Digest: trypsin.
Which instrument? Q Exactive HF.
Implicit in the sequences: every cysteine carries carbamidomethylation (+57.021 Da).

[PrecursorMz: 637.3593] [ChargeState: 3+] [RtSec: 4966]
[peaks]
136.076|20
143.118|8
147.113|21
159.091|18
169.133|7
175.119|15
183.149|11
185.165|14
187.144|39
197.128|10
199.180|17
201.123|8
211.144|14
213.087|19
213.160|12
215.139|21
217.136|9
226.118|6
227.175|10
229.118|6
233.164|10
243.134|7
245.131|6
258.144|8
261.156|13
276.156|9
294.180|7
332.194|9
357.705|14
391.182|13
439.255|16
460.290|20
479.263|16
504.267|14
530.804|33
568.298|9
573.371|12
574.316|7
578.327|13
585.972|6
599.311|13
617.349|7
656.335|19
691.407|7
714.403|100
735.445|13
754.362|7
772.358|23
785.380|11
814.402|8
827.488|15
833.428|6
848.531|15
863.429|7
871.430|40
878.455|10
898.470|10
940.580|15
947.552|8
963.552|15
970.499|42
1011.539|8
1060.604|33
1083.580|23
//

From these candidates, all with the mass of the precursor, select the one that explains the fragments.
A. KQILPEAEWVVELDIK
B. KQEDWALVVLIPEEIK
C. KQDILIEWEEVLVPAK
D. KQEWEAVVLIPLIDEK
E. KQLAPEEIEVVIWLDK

D, sequence KQEWEAVVLIPLIDEK. For the b and y ions, the match counts are 2 for A, 4 for B, 1 for C, 12 for D and 1 for E.

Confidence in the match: very strong
Peak assignments: y1 = 147.113; imm W = 159.091; y2-H2O = 258.144; y2 = 276.156; y6(2+) = 357.705; y3 = 391.182; int. PLID = 439.255; y4 = 504.267; int. PLIDE = 568.298; y5 = 617.349; y6 = 714.403; b6 = 772.358; y7 = 827.488; b7 = 871.430; b8 = 970.499; b9 = 1083.580